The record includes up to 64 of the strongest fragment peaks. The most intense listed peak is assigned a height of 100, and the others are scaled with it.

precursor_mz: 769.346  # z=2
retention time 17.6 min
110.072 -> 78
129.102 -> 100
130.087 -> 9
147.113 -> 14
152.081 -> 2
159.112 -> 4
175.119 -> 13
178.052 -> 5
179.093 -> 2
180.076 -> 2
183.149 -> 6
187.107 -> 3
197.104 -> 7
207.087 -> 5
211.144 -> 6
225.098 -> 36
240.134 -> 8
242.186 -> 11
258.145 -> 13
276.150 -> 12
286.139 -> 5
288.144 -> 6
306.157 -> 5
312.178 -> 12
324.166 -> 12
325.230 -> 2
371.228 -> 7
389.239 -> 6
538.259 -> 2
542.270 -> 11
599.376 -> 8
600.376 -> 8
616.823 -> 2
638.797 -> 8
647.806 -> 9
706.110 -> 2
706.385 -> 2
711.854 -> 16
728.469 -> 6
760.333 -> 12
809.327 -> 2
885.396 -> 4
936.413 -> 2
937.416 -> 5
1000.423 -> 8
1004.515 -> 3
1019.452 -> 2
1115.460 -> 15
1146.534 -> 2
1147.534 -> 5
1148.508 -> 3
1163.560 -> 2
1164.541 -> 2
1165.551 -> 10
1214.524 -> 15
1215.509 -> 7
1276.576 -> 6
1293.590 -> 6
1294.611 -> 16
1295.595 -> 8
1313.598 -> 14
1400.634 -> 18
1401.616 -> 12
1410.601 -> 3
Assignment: HSVVDDDLDTEHR
Chance of being right: 0.99
Theoretical neutral mass: 1536.6805 Da | Bond coverage: 9 of 12
Assigned peaks: 110.07 (imm. H), 159.11 (internal SV-CO), 175.12 (y1), 187.11 (internal SV), 197.10 (a2), 207.09 (b2-H2O), 225.10 (b2), 306.16 (b3-H2O), 312.18 (y2), 324.17 (b3), 538.26 (b5), 542.27 (y4), 760.33 (precursor-H2O(2+)), 885.40 (y7), 1000.42 (y8), 1115.46 (y9), 1214.52 (y10), 1295.60 (y11-H2O), 1313.60 (y11), 1400.63 (y12)

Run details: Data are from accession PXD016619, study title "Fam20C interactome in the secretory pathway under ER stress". Sample: Homo sapiens. Experimental condition: strain: HepG2; material: cells; genotype: FLAG-tagged Fam20C overexpression; extract: anti-FLAG immunoprecipitation, in-gel digest. Proteins were subjected to digestion with trypsin. Mass spectrometer: Q Exactive. Fragmentation method: HCD.